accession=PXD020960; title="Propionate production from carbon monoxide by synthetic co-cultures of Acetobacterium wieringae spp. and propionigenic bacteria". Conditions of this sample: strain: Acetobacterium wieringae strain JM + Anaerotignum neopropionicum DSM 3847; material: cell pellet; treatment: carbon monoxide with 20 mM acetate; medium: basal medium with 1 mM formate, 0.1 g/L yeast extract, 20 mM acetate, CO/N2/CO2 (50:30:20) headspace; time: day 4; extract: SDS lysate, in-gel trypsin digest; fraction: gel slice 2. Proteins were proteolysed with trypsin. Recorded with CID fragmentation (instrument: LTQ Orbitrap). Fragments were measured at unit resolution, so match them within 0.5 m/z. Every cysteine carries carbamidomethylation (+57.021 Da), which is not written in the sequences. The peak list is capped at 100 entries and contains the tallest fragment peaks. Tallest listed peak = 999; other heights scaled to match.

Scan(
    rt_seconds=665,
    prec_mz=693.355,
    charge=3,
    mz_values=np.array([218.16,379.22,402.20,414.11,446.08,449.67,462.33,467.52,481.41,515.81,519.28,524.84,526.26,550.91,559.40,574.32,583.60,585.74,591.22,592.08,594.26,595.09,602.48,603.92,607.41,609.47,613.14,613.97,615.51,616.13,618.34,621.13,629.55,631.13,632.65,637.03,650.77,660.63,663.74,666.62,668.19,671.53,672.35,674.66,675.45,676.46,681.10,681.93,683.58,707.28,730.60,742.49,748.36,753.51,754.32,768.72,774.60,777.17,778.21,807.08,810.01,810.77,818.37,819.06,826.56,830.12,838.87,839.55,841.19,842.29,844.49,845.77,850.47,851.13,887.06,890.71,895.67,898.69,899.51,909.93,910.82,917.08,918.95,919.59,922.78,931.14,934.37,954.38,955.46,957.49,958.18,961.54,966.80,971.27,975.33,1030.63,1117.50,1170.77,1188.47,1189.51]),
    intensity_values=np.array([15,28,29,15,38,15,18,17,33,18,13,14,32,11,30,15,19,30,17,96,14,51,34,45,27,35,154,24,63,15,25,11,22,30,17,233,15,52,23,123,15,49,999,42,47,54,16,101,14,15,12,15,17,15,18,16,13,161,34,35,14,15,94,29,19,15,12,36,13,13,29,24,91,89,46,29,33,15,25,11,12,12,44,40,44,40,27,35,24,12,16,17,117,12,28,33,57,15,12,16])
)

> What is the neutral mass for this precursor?
The m/z less the proton mass (1.00728), all multiplied by 3, is 2077.043 Da.

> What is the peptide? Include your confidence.
GIAHM(+15.99)GIGHASGENKAEIAAK (high)

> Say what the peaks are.
b4 = 379.22, y4 = 402.20, b10²⁺ = 481.41, b5 = 526.26, y11²⁺ = 559.40, y12²⁺ = 595.09, y6 = 602.48, y18³⁺ = 613.14, y19³⁺ = 637.03, b14-NH3²⁺ = 666.62, y16²⁺ = 777.17, y8 = 844.49, y17²⁺ = 850.47, b18²⁺ = 895.67, y18²⁺ = 918.95, b19²⁺ = 931.14, y19²⁺ = 954.38, b20²⁺ = 966.80, y10 = 1030.63, y11 = 1117.50

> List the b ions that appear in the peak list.
b4, b5, b10, b18, b19 and b20.